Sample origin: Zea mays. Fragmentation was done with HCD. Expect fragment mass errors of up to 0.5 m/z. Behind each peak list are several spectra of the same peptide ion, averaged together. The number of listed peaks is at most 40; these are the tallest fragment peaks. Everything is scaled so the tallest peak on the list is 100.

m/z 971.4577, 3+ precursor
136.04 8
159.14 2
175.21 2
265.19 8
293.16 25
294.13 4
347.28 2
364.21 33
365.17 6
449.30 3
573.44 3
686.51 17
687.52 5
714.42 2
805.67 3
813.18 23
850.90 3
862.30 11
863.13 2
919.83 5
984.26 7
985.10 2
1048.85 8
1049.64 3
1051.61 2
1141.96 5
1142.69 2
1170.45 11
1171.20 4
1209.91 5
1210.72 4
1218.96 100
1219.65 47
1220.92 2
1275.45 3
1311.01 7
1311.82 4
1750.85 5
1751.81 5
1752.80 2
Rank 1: YEALPGWEEDISSIRDYSDLPETAR
Confidence: almost certain, 99%
Mods: none | Matched intensity: 75% | Bonds covered: 14 of 24 | Order taken from the database: Y1-E2, P5-G6, S12-D16, Y17-D19, P21-E22, T23-A24
What each peak is:
- y21++ or b21++, 1218.96
- b3, 364.21
- b2, 293.16
- y21+++, 813.18
- y6, 686.51
- y20++ or b20++, 1170.45
- y15++, 862.30
- y18++, 1048.85
- imm. Y, 136.04
- a2, 265.19
- y23++, 1311.01
- y17++, 984.26
- b3 13C, 365.17
- y19++, 1141.96
- y6 13C, 687.52
- y16++, 919.83
- a4, 449.30
- y14++, 805.67
- y5, 573.44
- y9, 1051.61
- y3, 347.28
- imm. W, 159.14
- y1, 175.21